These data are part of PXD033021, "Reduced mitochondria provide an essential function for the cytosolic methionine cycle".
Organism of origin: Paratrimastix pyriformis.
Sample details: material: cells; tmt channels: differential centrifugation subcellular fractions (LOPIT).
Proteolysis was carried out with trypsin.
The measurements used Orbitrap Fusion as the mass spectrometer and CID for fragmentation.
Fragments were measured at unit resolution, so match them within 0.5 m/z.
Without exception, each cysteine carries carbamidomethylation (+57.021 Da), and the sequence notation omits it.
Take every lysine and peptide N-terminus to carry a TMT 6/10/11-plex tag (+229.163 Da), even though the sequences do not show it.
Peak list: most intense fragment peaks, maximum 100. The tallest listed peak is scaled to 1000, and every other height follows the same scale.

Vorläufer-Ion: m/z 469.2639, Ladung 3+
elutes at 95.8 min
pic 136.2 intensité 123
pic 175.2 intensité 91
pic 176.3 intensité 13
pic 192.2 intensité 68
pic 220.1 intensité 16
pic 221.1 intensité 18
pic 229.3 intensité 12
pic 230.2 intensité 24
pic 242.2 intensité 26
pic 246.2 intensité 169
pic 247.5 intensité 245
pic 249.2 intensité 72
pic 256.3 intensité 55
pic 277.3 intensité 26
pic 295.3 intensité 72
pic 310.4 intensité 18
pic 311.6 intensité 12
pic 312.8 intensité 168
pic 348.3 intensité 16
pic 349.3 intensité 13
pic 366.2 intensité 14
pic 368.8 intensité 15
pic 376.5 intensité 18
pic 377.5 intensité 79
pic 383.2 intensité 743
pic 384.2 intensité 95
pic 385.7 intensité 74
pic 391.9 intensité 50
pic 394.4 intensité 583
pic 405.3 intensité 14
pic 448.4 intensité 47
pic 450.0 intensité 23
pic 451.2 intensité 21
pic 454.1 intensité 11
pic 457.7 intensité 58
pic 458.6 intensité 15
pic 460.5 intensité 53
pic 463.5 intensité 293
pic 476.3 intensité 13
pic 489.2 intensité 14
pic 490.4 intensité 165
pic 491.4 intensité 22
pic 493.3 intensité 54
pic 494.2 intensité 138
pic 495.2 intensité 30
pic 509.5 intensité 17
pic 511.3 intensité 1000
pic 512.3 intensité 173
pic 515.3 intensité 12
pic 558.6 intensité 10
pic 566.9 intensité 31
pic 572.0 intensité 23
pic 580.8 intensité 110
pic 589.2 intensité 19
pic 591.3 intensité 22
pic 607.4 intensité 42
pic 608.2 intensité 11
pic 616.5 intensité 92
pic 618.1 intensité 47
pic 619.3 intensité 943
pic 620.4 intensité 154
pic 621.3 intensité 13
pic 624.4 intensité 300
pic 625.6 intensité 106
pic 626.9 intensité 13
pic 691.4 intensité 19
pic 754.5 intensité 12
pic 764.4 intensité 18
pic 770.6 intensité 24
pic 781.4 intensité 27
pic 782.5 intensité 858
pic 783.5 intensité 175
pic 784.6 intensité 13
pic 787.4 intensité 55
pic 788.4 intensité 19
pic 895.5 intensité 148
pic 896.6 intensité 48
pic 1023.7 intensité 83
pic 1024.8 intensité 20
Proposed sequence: FLEYLQHAR
Confidence in the match: high
Next best: none
Molecular formula: C63[13C]4H101N16[15N]O16; Calculated monoisotopic mass: 1404.7717 Da; Matched intensity: 81%; Backbone bonds with an ion: 7 of 8; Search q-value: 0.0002; Protein: Defective in cullin neddylation protein (PAPYR_403, A0ABQ8UZF0); Order not shown by the fragments: F1-L2
Fragment ions:
m/z 511.3: y4
m/z 619.3: b3
m/z 782.5: b4
m/z 383.2: y3
m/z 394.4: y6++
m/z 624.4: y5
m/z 463.5: precursor-H2O+++
m/z 783.5: b4 iso1
m/z 246.2: y2
m/z 312.8: y5++
m/z 490.4: b2
m/z 620.4: b3 iso1
m/z 895.5: b5
m/z 494.2: y4-NH3
m/z 136.2: immonium Y
m/z 580.8: b7++
m/z 384.2: y3 iso1
m/z 616.5: b8++
m/z 175.2: y1
m/z 1023.7: b6
m/z 192.2: y3++
m/z 787.4: y6
m/z 256.3: y4++
m/z 391.9: b4++
m/z 896.6: b5 iso1
m/z 448.4: b5++
m/z 495.2: y4-NH3 iso1
m/z 572.0: b7-H2O++
m/z 491.4: b2 iso1
m/z 591.3: a3
m/z 1024.8: b6 iso1
m/z 788.4: y6 iso1